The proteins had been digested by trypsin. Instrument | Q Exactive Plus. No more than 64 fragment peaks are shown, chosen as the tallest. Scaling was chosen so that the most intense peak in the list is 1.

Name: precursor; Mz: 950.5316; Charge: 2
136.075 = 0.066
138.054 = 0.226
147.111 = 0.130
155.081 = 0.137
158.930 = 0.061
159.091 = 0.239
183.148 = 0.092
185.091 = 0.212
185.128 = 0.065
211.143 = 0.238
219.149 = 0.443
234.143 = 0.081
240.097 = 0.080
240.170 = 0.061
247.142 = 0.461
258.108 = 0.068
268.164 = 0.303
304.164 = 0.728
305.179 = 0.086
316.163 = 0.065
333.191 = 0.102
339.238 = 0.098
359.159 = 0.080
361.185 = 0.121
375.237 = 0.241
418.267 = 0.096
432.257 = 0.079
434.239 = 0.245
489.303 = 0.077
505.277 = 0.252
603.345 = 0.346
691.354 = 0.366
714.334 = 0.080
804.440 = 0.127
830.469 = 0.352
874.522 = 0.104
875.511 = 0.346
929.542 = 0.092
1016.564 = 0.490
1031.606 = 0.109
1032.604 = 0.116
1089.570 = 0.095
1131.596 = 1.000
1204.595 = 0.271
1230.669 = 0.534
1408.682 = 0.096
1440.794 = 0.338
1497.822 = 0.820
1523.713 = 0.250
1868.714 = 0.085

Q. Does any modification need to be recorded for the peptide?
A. No, nothing to report.

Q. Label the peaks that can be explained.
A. y1 (147.111), int(GP) (155.081), int(PL-CO) (183.148), int(AL) (185.128), int(PL) (211.143), a2 (219.149), y2 (234.143), b2 (247.142), int(GPL) (268.164), b3 (304.164), y3 (305.179), int(FGVG) (361.185), y4 (418.267), y5 (489.303), y6 (603.345), y8 (830.469), y9 (929.542), y10 (1016.564), y11 (1131.596), y12 (1230.669), y14 (1440.794), y15 (1497.822)

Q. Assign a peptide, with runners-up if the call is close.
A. VFGVGPLVDSVNINALASK
Certainty: confident

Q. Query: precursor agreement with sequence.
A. Theory gives m/z 950.5306; the error is then +1.1 ppm.